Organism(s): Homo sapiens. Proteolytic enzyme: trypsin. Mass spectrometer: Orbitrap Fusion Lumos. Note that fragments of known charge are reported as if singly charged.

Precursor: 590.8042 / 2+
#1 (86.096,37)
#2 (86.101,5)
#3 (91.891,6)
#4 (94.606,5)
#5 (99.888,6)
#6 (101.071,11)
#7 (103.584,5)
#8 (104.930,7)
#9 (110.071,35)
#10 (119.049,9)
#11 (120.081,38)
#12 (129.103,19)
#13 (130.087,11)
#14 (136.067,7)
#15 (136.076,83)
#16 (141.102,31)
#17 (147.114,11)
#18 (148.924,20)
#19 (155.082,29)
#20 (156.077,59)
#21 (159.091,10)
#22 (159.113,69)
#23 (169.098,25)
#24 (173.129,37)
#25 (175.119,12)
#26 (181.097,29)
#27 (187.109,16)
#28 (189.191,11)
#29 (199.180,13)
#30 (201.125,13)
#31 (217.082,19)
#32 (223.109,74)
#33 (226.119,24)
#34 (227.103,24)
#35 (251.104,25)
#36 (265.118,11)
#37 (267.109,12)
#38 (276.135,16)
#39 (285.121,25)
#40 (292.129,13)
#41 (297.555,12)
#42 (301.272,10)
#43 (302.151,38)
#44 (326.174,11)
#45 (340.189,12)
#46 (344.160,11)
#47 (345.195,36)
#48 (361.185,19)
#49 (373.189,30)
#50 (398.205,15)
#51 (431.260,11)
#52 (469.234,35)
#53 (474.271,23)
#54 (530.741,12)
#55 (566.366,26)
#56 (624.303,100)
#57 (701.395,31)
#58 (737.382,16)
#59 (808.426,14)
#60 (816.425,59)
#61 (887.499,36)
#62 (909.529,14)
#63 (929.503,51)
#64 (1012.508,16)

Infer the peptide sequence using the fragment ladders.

Neutral mass 1179.594 Da (precursor m/z 590.8042, 2+).

The y ladder begins at 19.018 (water plus a proton) and is read from the C-terminus:
y1 156.077: +137.059 = H
y2 285.121: +129.044 = E
y3 398.205: +113.084 = L/I
y5 624.303: +226.098 = perhaps E + P (order unknown)
y6 737.382: +113.079 = L/I
y7 808.426: +71.044 = A
y9 1012.508: +204.082 = perhaps F + G (order unknown)
The gap from the last y ion to the whole peptide (MH+) is 168.09, which corresponds to perhaps A + P (order unknown)

We read the b series from the N-terminus, starting from a proton (1.007):
b2 169.098: +168.091 = perhaps A + P (order unknown)
b3 226.119: +57.021 = G
b4 373.189: +147.070 = F

Partial sequence: (168.091 Da)GFAL(226.098 Da)LEH. Read L as L or I.

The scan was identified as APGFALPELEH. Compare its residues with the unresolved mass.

AP weighs 168.090, for the gap of 168.091.
PE weighs 226.095, for the gap of 226.098.
The whole peptide comes to 1179.592 Da, against 1179.594 measured.

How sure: very high
Ion assignments: 156.077 [y1], 285.121 [y2], 398.205 [y3], 624.303 [y5], 737.382 [y6], 808.426 [y7], 1012.508 [y9], 169.098 [b2], 226.119 [b3], 373.189 [b4], 267.109 [y2-18], 141.102 [a2], 345.195 [a4], 276.135 [internal GFA], 302.151 [internal PGF], 340.189 [internal LPE], 469.234 [internal PELE], 86.096 [Imm-L/I], 110.071 [Imm-H], 120.081 [Imm-F]